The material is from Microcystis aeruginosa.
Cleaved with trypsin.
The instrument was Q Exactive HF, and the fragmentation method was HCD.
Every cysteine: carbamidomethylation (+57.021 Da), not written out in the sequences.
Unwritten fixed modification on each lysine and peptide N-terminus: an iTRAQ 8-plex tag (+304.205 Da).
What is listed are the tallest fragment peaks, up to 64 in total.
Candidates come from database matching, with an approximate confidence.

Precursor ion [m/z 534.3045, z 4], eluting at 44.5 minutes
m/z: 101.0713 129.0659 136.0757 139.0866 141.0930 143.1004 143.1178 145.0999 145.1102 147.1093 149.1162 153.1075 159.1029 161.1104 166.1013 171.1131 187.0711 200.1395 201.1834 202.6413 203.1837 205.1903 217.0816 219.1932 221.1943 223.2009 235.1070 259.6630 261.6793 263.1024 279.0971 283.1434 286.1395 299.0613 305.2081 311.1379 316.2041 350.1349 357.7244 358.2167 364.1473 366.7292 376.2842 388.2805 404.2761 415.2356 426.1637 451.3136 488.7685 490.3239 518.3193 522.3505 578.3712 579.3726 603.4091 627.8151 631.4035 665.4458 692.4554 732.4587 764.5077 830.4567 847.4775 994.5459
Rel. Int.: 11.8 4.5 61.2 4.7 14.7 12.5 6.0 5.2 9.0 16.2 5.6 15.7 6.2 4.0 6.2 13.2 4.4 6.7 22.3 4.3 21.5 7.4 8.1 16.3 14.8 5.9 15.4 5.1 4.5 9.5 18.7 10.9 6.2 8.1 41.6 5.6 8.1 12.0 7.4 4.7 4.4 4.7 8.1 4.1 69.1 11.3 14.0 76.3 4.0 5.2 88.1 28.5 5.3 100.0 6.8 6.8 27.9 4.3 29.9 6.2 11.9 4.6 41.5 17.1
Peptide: VNLTDFYDAVLGAK
Confidence: 99%
Modified residues: only the fixed ones
Molecular formula: C84[13C]14H156N22[15N]2O28
Monoisotopic mass: 2133.1931 Da
Cleavages seen: 10 of 13
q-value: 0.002
Protein: Transcriptional regulator (MAE_13690, B0JU03)
Organism: Microcystis aeruginosa
Observed mass: 2133.189 Da
Order not fixed by the main ion series: Y7-V10
Labelled peaks: 101.07 internal GA-CO, 129.07 internal GA, 136.08 immonium Y, 143.12 internal AV-CO, 171.11 internal AV, 187.07 internal DA, 217.08 internal TD, 235.11 internal DF-CO, 261.68 y2 2+, 263.10 internal DF, 279.10 internal YD, 283.14 internal FY-CO, 286.14 internal DAV, 305.21 cleaved tag, 311.14 internal FY, 350.13 internal YDA, 364.15 internal TDF, 376.28 a1, 404.28 b1, 426.16 internal DFY, 451.31 y1, 490.32 a2, 518.32 b2, 522.35 y2, 579.37 y3, 603.41 a3, 631.40 b3, 692.46 y4, 732.46 b4, 830.46 b5-NH3, 847.48 b5, 994.55 b6